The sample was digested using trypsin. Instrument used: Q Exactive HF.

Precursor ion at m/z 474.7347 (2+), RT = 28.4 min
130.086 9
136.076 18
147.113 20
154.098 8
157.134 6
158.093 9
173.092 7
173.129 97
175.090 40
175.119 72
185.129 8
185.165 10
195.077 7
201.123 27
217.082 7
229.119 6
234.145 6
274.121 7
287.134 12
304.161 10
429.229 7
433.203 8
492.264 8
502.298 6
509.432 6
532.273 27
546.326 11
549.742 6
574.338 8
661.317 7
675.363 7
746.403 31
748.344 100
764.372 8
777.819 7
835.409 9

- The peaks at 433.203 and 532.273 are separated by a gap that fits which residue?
  That is a gap of 99.070, so it matches valine (V) (residue mass 99.068).

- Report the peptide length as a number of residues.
  8 residues in total.

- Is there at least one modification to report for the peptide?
  No, none.

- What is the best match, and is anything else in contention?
    SISEVEER (prob. 99%)

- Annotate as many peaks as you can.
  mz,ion
158.093,y1-NH3
173.129,a2
175.119,y1
201.123,b2
217.082,internal SE
229.119,internal EV
287.134,y2-NH3
304.161,y2
433.203,y3
532.273,y4
661.317,y5
748.344,y6

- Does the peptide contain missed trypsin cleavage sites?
  It has none.

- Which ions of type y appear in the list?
  y1, y2, y3, y4, y5 and y6.

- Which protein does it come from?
  Adipocyte plasma membrane-associated protein (KK1_032055, A0A151RUW8), residues 342 to 349.

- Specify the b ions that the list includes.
  b2.